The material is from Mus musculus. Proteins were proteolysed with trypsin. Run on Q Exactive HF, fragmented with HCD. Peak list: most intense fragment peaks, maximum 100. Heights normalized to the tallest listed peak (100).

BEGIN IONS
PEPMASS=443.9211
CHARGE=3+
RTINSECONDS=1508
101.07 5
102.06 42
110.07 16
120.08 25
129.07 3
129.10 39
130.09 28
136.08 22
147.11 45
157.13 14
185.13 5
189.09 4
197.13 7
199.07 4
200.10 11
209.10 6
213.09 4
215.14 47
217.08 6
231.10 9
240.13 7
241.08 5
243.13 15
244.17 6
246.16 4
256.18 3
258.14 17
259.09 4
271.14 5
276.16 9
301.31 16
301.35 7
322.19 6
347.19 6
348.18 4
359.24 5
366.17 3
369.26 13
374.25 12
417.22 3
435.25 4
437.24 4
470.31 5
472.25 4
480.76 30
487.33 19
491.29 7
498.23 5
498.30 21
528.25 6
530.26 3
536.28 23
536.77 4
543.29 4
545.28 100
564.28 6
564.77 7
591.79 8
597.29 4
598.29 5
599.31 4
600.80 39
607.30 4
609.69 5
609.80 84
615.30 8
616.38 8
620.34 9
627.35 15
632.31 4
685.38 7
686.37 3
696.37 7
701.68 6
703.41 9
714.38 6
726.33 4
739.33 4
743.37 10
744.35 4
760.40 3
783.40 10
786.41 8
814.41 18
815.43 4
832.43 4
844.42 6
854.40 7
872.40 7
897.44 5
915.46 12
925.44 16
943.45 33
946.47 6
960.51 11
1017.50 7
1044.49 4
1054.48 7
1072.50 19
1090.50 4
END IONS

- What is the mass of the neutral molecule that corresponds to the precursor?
  By the relation M = (m/z − 1.00728) × 3, M is 1328.741 Da.

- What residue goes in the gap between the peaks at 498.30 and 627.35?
  The gap equals 129.05 and corresponds to glutamate (E), which has a residue mass of 129.04.

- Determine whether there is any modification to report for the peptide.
  No reportable modification.

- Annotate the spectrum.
  147.11 y1 +K, 374.25 y3 +AR, 487.33 y4 +L, 244.17 y4++, 616.38 y5 +E, 703.41 y6 +S, 256.18 b2 +RV, 369.26 b3 +L, 498.30 b4 +E, 627.35 b5 +E, 714.38 b6 +S, 129.10 y1-H2O, 130.09 y1-NH3, 470.31 y4-NH3, 815.43 y7-NH3, 472.25 y8-H2O++, 120.08 b2-NH3++, 696.37 b6-H2O, 102.06 imm E

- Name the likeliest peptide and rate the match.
  RVLEESELARK (secure, 99%)

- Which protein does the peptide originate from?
  Neurabin-2 (Ppp1r9b, Q6R891), residues 781 to 791.

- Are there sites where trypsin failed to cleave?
  No cut occurred after R1 and R10, so the count is 2.

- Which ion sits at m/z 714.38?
  The signal at m/z 714.38 corresponds to b6, namely the first 6 residues (RVLEES), charge 1+.

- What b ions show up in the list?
  b2, b3, b4, b5 and b6.